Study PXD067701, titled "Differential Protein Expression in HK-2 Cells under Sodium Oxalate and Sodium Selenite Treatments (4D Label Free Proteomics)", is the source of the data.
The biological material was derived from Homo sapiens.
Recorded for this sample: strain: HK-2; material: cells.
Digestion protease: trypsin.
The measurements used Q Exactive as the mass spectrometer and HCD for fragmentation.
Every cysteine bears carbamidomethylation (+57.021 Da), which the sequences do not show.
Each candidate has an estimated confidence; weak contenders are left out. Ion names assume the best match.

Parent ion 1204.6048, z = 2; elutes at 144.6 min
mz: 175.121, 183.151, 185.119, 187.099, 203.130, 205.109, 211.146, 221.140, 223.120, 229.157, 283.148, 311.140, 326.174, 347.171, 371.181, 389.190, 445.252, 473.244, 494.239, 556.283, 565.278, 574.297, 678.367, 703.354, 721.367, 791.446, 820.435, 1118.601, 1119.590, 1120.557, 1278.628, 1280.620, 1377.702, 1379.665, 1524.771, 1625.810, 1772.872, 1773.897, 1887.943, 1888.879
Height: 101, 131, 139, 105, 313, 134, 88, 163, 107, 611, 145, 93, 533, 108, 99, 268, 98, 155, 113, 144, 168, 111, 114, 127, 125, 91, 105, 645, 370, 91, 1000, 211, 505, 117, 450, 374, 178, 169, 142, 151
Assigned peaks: y1 at 175.121, int. PL-CO at 183.151, int. PL at 211.146, a2 at 283.148, b2 at 311.140, int. PLD at 326.174, y3 at 347.171, int. PLDF at 473.244, y4 at 494.239, y5 at 565.278, int. PLDFT at 574.297, y6 at 678.367, int. PLDFTF at 721.367, y7 at 791.446, y10 at 1118.601, y11 at 1278.628, y12 at 1377.702, y13 at 1524.771, y14 at 1625.810, y15 at 1772.872, y16 at 1887.943
Rank 1: FYPLDFTFVCPTEIIAFGDR
Estimated confidence: 99%
Modified residues: only the fixed ones
Precursor error: +16.3 ppm
Bond coverage: 14 of 19
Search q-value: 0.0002
Protein match: Peroxiredoxin-4 (PRDX4, Q13162)
Taxon: Homo sapiens
Measured neutral mass: 2407.195 Da
Residues whose order the peaks leave open: F1-Y2, P3-L4, P11-E13, G18-D19